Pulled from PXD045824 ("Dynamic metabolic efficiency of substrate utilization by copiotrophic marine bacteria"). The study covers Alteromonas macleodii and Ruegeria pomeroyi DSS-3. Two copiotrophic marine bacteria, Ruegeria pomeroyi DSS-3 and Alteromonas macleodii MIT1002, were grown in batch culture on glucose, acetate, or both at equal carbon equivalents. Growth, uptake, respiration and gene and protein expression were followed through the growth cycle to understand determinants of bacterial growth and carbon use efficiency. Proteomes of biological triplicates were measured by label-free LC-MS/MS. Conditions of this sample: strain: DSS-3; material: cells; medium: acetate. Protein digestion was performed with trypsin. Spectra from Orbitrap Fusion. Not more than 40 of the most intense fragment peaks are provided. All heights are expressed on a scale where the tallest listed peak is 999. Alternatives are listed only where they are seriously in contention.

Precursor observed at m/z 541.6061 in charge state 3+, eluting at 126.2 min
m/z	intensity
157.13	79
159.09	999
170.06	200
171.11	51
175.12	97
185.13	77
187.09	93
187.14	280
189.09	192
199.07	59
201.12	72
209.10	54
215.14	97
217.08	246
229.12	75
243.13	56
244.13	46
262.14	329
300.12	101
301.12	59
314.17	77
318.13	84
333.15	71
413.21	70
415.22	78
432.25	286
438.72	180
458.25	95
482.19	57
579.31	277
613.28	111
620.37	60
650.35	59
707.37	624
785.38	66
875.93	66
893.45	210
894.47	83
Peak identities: 262.14 is y2 +DK; 432.25 is y4 +GI; 579.31 is y5 +F; 650.35 is y6 +A; 707.37 is y7 +G; 893.45 is y8 +W; 217.08 is b2 +SE; 318.13 is b3 +T; 244.13 is y2-18; 415.22 is y4-17; 438.72 is y8-17^2; 199.07 is b2-18; 300.12 is b3-18; 613.28 is b6-18; 189.09 is a2; 171.11 is int AV; 187.14 is int TI-28; 201.12 is int ID-28; 215.14 is int TI; 229.12 is int ID; 243.13 is int IE; 314.17 is int IEA; 333.15 is int GAFG; 159.09 is imm W
Best match: SETIEAVWGAFGIDK [0.99]
Mods: none
Elemental formula: C74H111N17O24
Mass error: -1.4 ppm
Explained intensity: 80%
Cleavages seen: 8 of 14
Protein: Glycine dehydrogenase (decarboxylating) (gcvP, Q5LLG8)
Position in protein: 431-445
Protein's organism: Ruegeria pomeroyi
Neutral mass: 1621.796 Da